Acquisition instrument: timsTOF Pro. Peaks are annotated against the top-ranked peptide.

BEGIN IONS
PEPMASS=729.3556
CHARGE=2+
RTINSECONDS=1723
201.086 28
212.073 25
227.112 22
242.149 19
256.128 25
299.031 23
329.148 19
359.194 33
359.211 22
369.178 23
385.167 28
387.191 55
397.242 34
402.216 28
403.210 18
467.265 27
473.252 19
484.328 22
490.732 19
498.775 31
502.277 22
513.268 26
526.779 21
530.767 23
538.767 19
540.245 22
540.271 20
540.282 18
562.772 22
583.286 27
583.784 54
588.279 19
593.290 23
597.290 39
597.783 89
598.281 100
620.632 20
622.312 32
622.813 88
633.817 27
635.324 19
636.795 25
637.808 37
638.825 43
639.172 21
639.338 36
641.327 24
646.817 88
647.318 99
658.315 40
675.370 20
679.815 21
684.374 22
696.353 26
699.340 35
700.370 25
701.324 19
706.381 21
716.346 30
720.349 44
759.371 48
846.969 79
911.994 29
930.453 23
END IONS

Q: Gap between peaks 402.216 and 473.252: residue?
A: It works out to 71.036, which fits alanine (A) (residue mass 71.037).

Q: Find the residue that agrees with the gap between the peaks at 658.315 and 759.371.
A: Spacing 101.056 -> threonine (T), residue mass 101.048.

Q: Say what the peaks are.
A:
mz,ion
402.216,y(3)
473.252,y(4)
699.340,y(6)
622.312,y(10) 2+
679.815,y(11) 2+
658.315,b(5)
759.371,b(6)
597.290,b(10) 2+
646.817,b(11) 2+
588.279,b(10)-H2O 2+
637.808,b(11)-H2O 2+
720.349,prec-H2O 2+
359.194,int(KET)
647.318,b(11) 2+ isotope

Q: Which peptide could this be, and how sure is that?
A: VDWKETPEAHVF
Conf.: very high

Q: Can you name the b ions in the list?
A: b5, b6, b10 and b11.

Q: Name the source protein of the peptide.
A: 18.1 kDa class I heat shock protein (HSP18.1, P19243, Pisum sativum), residues 53 to 64; number of other genes with the same peptide: 18.

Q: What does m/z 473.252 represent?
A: m/z: 473.252 | Ion: y(4) | Description: the last 4 residues (AHVF), charge 1+

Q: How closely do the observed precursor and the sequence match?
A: The computed m/z is 729.3566; the error is therefore -1.4 ppm.